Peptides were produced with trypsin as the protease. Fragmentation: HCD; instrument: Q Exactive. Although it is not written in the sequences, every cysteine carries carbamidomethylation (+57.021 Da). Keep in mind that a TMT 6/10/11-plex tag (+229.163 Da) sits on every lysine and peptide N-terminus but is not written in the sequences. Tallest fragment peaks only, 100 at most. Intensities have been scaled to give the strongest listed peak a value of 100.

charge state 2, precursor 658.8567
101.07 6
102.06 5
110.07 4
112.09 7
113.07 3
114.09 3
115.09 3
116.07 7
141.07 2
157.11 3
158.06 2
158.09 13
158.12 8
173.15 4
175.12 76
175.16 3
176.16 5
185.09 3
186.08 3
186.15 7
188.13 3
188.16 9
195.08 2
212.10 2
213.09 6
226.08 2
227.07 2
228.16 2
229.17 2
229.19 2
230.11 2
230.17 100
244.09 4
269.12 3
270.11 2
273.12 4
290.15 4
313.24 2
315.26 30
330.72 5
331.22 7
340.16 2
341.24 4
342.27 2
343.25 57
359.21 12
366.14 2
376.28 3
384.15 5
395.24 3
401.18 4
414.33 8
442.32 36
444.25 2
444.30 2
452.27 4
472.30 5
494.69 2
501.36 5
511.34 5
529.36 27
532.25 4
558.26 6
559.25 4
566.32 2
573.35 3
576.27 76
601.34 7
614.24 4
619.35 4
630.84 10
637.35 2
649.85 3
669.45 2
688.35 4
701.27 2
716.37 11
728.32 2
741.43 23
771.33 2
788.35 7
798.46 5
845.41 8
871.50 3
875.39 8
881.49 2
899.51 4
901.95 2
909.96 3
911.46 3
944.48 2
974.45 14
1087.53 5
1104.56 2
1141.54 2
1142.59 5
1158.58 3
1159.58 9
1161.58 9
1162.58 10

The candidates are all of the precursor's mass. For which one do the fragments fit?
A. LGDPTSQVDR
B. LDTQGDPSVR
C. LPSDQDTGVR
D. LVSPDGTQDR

LVSPDGTQDR, option D. Ion matches (b and y): 5 for A, 4 for B, 4 for C and 13 for D.

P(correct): 0.99
Interpreted peaks:
175.12 y(1)
290.15 y(2)
576.27 y(5)
788.35 y(7)
875.39 y(8)
974.45 y(9)
343.25 b(1)
442.32 b(2)
529.36 b(3)
741.43 b(5)
798.46 b(6)
899.51 b(7)
1142.59 b(9)
157.11 y(1)-H2O
158.09 y(1)-NH3
273.12 y(2)-NH3
401.18 y(3)-NH3
558.26 y(5)-H2O
559.25 y(5)-NH3
771.33 y(7)-NH3
511.34 b(3)-H2O
881.49 b(7)-H2O
315.26 a(1)
414.33 a(2)
501.36 a(3)
871.50 a(7)
649.85 prec-H2O++
185.09 int SP
212.10 int TQ-H2O
213.09 int PD
230.11 int TQ
244.09 int QD
270.11 int PDG
614.24 int PDGTQD
101.07 imm(Q)
112.09 imm(R-NH3)
230.17 cleaved tag